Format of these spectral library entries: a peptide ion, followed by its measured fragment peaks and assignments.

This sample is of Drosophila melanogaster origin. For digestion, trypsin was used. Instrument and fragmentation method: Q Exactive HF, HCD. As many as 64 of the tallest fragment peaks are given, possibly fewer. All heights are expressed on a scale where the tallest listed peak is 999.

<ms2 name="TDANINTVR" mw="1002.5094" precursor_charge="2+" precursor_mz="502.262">
<peaks>
  <peak mz="70.066" intensity="185"/>
  <peak mz="72.081" intensity="160" assignment="imm(V)"/>
  <peak mz="74.061" intensity="288" assignment="a(1)"/>
  <peak mz="84.045" intensity="351"/>
  <peak mz="84.081" intensity="109"/>
  <peak mz="86.097" intensity="999" assignment="imm(L/I)"/>
  <peak mz="101.072" intensity="46"/>
  <peak mz="102.055" intensity="519"/>
  <peak mz="110.072" intensity="157"/>
  <peak mz="129.066" intensity="211"/>
  <peak mz="129.103" intensity="199"/>
  <peak mz="130.050" intensity="79"/>
  <peak mz="130.086" intensity="73"/>
  <peak mz="145.098" intensity="77"/>
  <peak mz="147.077" intensity="152"/>
  <peak mz="147.113" intensity="130"/>
  <peak mz="171.076" intensity="355"/>
  <peak mz="175.119" intensity="288" assignment="y(1)"/>
  <peak mz="183.113" intensity="101" assignment="internal TV-H2O"/>
  <peak mz="186.088" intensity="95" assignment="internal AN"/>
  <peak mz="189.087" intensity="305" assignment="a(2)"/>
  <peak mz="197.128" intensity="38"/>
  <peak mz="199.071" intensity="43" assignment="b(2)-H2O"/>
  <peak mz="199.107" intensity="75"/>
  <peak mz="201.087" intensity="177"/>
  <peak mz="201.123" intensity="111" assignment="internal TV"/>
  <peak mz="204.134" intensity="88"/>
  <peak mz="215.139" intensity="390"/>
  <peak mz="217.082" intensity="657" assignment="b(2)"/>
  <peak mz="224.139" intensity="40"/>
  <peak mz="242.149" intensity="93"/>
  <peak mz="243.132" intensity="136"/>
  <peak mz="245.077" intensity="139"/>
  <peak mz="260.161" intensity="85"/>
  <peak mz="270.108" intensity="77" assignment="b(3)-H2O"/>
  <peak mz="274.188" intensity="41" assignment="y(2)"/>
  <peak mz="288.119" intensity="85" assignment="b(3)"/>
  <peak mz="299.061" intensity="98"/>
  <peak mz="317.217" intensity="120"/>
  <peak mz="355.232" intensity="42"/>
  <peak mz="375.236" intensity="101" assignment="y(3)"/>
  <peak mz="385.137" intensity="40" assignment="b(4)-NH3"/>
  <peak mz="402.161" intensity="47" assignment="b(4)"/>
  <peak mz="403.229" intensity="39"/>
  <peak mz="472.251" intensity="92" assignment="y(4)-NH3"/>
  <peak mz="482.235" intensity="152"/>
  <peak mz="489.279" intensity="539" assignment="y(4)"/>
  <peak mz="514.261" intensity="94"/>
  <peak mz="532.273" intensity="105"/>
  <peak mz="567.325" intensity="40"/>
  <peak mz="595.320" intensity="106"/>
  <peak mz="602.363" intensity="327" assignment="y(5)"/>
  <peak mz="647.298" intensity="115"/>
  <peak mz="696.366" intensity="39"/>
  <peak mz="716.404" intensity="350" assignment="y(6)"/>
  <peak mz="724.364" intensity="97"/>
  <peak mz="762.327" intensity="472"/>
  <peak mz="770.419" intensity="42" assignment="y(7)-NH3"/>
  <peak mz="775.352" intensity="41"/>
  <peak mz="787.443" intensity="477" assignment="y(7)"/>
  <peak mz="839.390" intensity="222"/>
  <peak mz="857.400" intensity="47"/>
  <peak mz="891.371" intensity="151"/>
  <peak mz="902.470" intensity="111" assignment="y(8)"/>
</peaks>
</ms2>
ID confidence: 99%

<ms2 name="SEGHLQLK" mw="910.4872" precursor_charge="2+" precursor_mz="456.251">
<peaks>
  <peak mz="64.645" intensity="33"/>
  <peak mz="64.673" intensity="54"/>
  <peak mz="64.695" intensity="35"/>
  <peak mz="67.423" intensity="35"/>
  <peak mz="67.439" intensity="37"/>
  <peak mz="67.476" intensity="38"/>
  <peak mz="70.030" intensity="38"/>
  <peak mz="70.066" intensity="42"/>
  <peak mz="70.401" intensity="36"/>
  <peak mz="70.435" intensity="36"/>
  <peak mz="72.081" intensity="171"/>
  <peak mz="84.081" intensity="483" assignment="imm(K-NH3)"/>
  <peak mz="86.097" intensity="407" assignment="imm(L/I)"/>
  <peak mz="87.056" intensity="36"/>
  <peak mz="102.055" intensity="132" assignment="imm(E)"/>
  <peak mz="110.072" intensity="312" assignment="imm(H)"/>
  <peak mz="120.034" intensity="34"/>
  <peak mz="120.043" intensity="40"/>
  <peak mz="120.081" intensity="149"/>
  <peak mz="126.056" intensity="204"/>
  <peak mz="126.149" intensity="36"/>
  <peak mz="126.212" intensity="38"/>
  <peak mz="129.103" intensity="659" assignment="y(1)-H2O"/>
  <peak mz="130.086" intensity="446" assignment="y(1)-NH3"/>
  <peak mz="136.076" intensity="42"/>
  <peak mz="144.065" intensity="41"/>
  <peak mz="147.113" intensity="709" assignment="y(1)"/>
  <peak mz="154.050" intensity="274"/>
  <peak mz="154.245" intensity="42"/>
  <peak mz="167.093" intensity="164" assignment="internal GH-CO"/>
  <peak mz="171.076" intensity="306"/>
  <peak mz="175.119" intensity="46"/>
  <peak mz="189.087" intensity="999" assignment="a(2)"/>
  <peak mz="195.088" intensity="227" assignment="internal GH"/>
  <peak mz="217.082" intensity="531" assignment="b(2)"/>
  <peak mz="218.728" intensity="775"/>
  <peak mz="219.149" intensity="37"/>
  <peak mz="242.150" intensity="152" assignment="internal LQ"/>
  <peak mz="245.078" intensity="41"/>
  <peak mz="251.150" intensity="38" assignment="internal HL"/>
  <peak mz="260.197" intensity="369" assignment="y(2)"/>
  <peak mz="274.103" intensity="51" assignment="b(3)"/>
  <peak mz="308.171" intensity="152" assignment="internal GHL"/>
  <peak mz="319.703" intensity="244" assignment="y(5)++"/>
  <peak mz="325.210" intensity="118"/>
  <peak mz="348.214" intensity="578" assignment="y(6)++"/>
  <peak mz="370.245" intensity="124" assignment="y(3)-H2O"/>
  <peak mz="371.229" intensity="182" assignment="y(3)-NH3"/>
  <peak mz="379.210" intensity="47" assignment="internal HLQ"/>
  <peak mz="383.168" intensity="186" assignment="a(4)"/>
  <peak mz="388.256" intensity="175" assignment="y(3)"/>
  <peak mz="403.731" intensity="216" assignment="y(7)-H2O++"/>
  <peak mz="411.160" intensity="214" assignment="b(4)"/>
  <peak mz="412.736" intensity="111" assignment="y(7)++"/>
  <peak mz="436.233" intensity="268" assignment="internal GHLQ"/>
  <peak mz="496.255" intensity="49" assignment="a(5)"/>
  <peak mz="501.341" intensity="436" assignment="y(4)"/>
  <peak mz="524.245" intensity="136" assignment="b(5)"/>
  <peak mz="541.272" intensity="39"/>
  <peak mz="549.312" intensity="158"/>
  <peak mz="638.398" intensity="57" assignment="y(5)"/>
  <peak mz="652.306" intensity="122" assignment="b(6)"/>
  <peak mz="695.422" intensity="471" assignment="y(6)"/>
  <peak mz="696.416" intensity="109"/>
</peaks>
</ms2>
ID confidence: 99%

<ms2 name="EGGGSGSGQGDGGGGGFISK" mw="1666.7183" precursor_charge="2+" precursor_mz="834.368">
<peaks>
  <peak mz="120.081" intensity="87" assignment="imm(F)"/>
  <peak mz="129.102" intensity="207" assignment="y(1)-H2O"/>
  <peak mz="130.087" intensity="116" assignment="y(1)-NH3"/>
  <peak mz="145.060" intensity="81" assignment="internal GS"/>
  <peak mz="147.113" intensity="153" assignment="y(1)"/>
  <peak mz="169.061" intensity="93" assignment="b(2)-H2O"/>
  <peak mz="184.072" intensity="41" assignment="internal GGS-H2O"/>
  <peak mz="186.088" intensity="44" assignment="internal GQ"/>
  <peak mz="198.088" intensity="41"/>
  <peak mz="202.083" intensity="82" assignment="internal GGS"/>
  <peak mz="216.134" intensity="138" assignment="y(2)-H2O"/>
  <peak mz="226.083" intensity="34" assignment="b(3)-H2O"/>
  <peak mz="234.145" intensity="763" assignment="y(2)"/>
  <peak mz="238.082" intensity="98"/>
  <peak mz="255.109" intensity="123"/>
  <peak mz="283.103" intensity="204" assignment="b(4)-H2O"/>
  <peak mz="302.770" intensity="41"/>
  <peak mz="307.104" intensity="49"/>
  <peak mz="324.130" intensity="41"/>
  <peak mz="347.230" intensity="315" assignment="y(3)"/>
  <peak mz="352.126" intensity="201"/>
  <peak mz="370.136" intensity="252" assignment="b(5)-H2O"/>
  <peak mz="381.151" intensity="36"/>
  <peak mz="387.164" intensity="37"/>
  <peak mz="391.135" intensity="37"/>
  <peak mz="409.146" intensity="248"/>
  <peak mz="427.157" intensity="114" assignment="b(6)-H2O"/>
  <peak mz="433.182" intensity="36"/>
  <peak mz="450.172" intensity="34"/>
  <peak mz="478.169" intensity="106"/>
  <peak mz="486.195" intensity="34"/>
  <peak mz="494.298" intensity="98" assignment="y(4)"/>
  <peak mz="496.183" intensity="156"/>
  <peak mz="514.189" intensity="184" assignment="b(7)-H2O"/>
  <peak mz="535.193" intensity="44"/>
  <peak mz="551.318" intensity="134" assignment="y(5)"/>
  <peak mz="552.216" intensity="36"/>
  <peak mz="553.202" intensity="75"/>
  <peak mz="570.227" intensity="88"/>
  <peak mz="571.213" intensity="107" assignment="b(8)-H2O"/>
  <peak mz="587.223" intensity="48"/>
  <peak mz="606.248" intensity="38"/>
  <peak mz="608.341" intensity="165" assignment="y(6)"/>
  <peak mz="665.365" intensity="166" assignment="y(7)"/>
  <peak mz="681.259" intensity="86"/>
  <peak mz="699.266" intensity="34" assignment="b(9)-H2O"/>
  <peak mz="722.387" intensity="172" assignment="y(8)"/>
  <peak mz="756.285" intensity="42" assignment="b(10)-H2O"/>
  <peak mz="779.407" intensity="729" assignment="y(9)"/>
  <peak mz="817.453" intensity="110"/>
  <peak mz="818.443" intensity="156"/>
  <peak mz="894.435" intensity="207" assignment="y(10)"/>
  <peak mz="933.437" intensity="84" assignment="y(11)-H2O"/>
  <peak mz="951.454" intensity="999" assignment="y(11)"/>
  <peak mz="1062.491" intensity="155" assignment="y(12)-NH3"/>
  <peak mz="1079.511" intensity="89" assignment="y(12)"/>
  <peak mz="1101.479" intensity="45"/>
  <peak mz="1118.526" intensity="41" assignment="y(13)-H2O"/>
  <peak mz="1119.493" intensity="83"/>
  <peak mz="1136.536" intensity="452" assignment="y(13)"/>
  <peak mz="1223.564" intensity="210" assignment="y(14)"/>
  <peak mz="1263.576" intensity="40"/>
  <peak mz="1280.589" intensity="273" assignment="y(15)"/>
  <peak mz="1367.624" intensity="41" assignment="y(16)"/>
</peaks>
</ms2>
ID confidence: 99%